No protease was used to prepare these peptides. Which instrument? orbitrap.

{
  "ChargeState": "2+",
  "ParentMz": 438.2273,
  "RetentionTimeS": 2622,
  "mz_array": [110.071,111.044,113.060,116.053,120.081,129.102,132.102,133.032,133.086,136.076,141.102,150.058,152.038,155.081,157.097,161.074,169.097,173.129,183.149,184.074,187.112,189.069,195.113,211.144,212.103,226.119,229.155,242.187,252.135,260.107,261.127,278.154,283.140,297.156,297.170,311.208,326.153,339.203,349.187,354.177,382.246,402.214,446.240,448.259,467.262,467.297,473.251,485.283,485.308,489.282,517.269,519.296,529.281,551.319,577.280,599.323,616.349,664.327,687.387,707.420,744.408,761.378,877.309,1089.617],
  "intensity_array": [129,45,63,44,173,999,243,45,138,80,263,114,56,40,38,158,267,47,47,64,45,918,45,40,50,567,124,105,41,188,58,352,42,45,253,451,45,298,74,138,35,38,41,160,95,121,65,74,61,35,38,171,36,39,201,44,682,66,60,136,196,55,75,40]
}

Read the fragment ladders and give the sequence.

Precursor neutral mass is 874.440 Da (m/z 438.2273, charge state 2+).

Here is the y series, read from the C-terminus and starting from water plus a proton (19.018):
y1 150.058: +131.040 = M
y2 278.154: +128.096 = K
y4 448.259: +170.105 = maybe A + V, or G + L/I; order not shown
y5 519.296: +71.037 = A
y6 616.349: +97.053 = P
y7 687.387: +71.038 = A
y8 744.408: +57.021 = G
From the last y ion to the whole peptide (MH+): 131.04 = M

Stepping through the b ions from the N-terminus, beginning from a proton (1.007):
b2 189.069: +188.062 = maybe G + M, or S + T; order not shown
b3 260.107: +71.038 = A

What the steps support is MGAPA(170.105 Da)KM; they leave the rest open.

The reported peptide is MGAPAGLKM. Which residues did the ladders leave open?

- GL: calculated 170.106, observed 170.105
The whole peptide comes to 874.440 Da, against 874.440 measured.

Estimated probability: 99%
Peak annotations: 150.06: y1, 161.07: a2, 189.07: b2, 226.12: internal-GAP, 260.11: b3, 261.13: y2-NH3, 278.15: y2, 297.16: internal-GAPA, 339.20: internal-PAGL, 448.26: y4, 467.30: internal-PAGLK, 519.30: y5, 599.32: y6-NH3, 616.35: y6, 687.39: y7, 744.41: y8